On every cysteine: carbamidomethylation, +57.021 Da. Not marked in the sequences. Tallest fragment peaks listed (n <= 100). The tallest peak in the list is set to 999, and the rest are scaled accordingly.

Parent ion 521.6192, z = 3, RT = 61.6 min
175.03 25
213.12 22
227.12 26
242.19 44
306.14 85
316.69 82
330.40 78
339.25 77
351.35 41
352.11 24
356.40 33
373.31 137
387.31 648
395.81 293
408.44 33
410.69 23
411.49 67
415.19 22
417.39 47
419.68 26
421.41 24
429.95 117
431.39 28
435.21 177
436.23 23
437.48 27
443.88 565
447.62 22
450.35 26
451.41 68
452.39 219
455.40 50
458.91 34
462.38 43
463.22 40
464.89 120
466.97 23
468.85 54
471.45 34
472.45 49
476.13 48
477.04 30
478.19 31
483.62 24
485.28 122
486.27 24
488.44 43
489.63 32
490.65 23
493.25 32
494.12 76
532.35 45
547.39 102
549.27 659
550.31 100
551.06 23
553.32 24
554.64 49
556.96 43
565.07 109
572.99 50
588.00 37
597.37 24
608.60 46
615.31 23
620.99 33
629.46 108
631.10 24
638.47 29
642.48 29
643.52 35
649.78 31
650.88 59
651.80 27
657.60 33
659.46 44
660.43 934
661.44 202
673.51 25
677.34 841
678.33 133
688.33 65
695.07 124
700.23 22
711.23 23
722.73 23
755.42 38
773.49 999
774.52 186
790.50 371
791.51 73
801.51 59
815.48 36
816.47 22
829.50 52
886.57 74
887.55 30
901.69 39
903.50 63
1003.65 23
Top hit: AAHAPVIIIQNEMR (0.99)
Elemental formula: C68H115N21O19S
Theoretical neutral mass: 1561.8399 Da
Mass error: -2.6 ppm
Bonds covered: 8 of 13
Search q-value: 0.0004
From protein: DNA-directed RNA polymerase subunit beta' (rpoC, Q5ZZS2)
Protein positions: 366-379
Organism: Mesomycoplasma hyopneumoniae
What each peak is: y_2 (306.14); y_3 (435.21); y_4 (549.27); y_5 (677.34); y_6 (790.50); y_6^2 (395.81); y_7 (903.50); y_7^2 (452.39); b_6 (547.39); b_7 (660.43); b_8 (773.49); b_8^2 (387.31); b_9 (886.57); b_9^2 (443.88); b_11^2 (565.07); b_12^2 (629.46); b_13^2 (695.07); y_3 isotope (436.23); y_4 isotope (550.31); b_7 isotope (661.44); y_5 isotope (678.33); b_8 isotope (774.52); y_6 isotope (791.51); b_9 isotope (887.55)

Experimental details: Organisms in this study: Mesomycoplasma hyopneumoniae 232 and Mycoplasma feriruminatoris. Whole-proteome label-free shotgun comparison of a slow-growing mycoplasma (M. hyopneumoniae) and a fast-growing one (M. feriruminatoris) to study proteome features linked to growth rate. Cells of each species were grown in their own medium, lysed with urea or SDS buffer, with two biological replicates per condition and species. Recorded for this sample: strain: 232; material: cells; medium: Hayflick medium without glucose with 0.5% sodium pyruvate; time: 48 h growth. Protein cleavage by trypsin. Peptides were fragmented with CID and the spectra were recorded on LTQ Orbitrap Velos. Expect fragment mass errors of up to 0.5 m/z.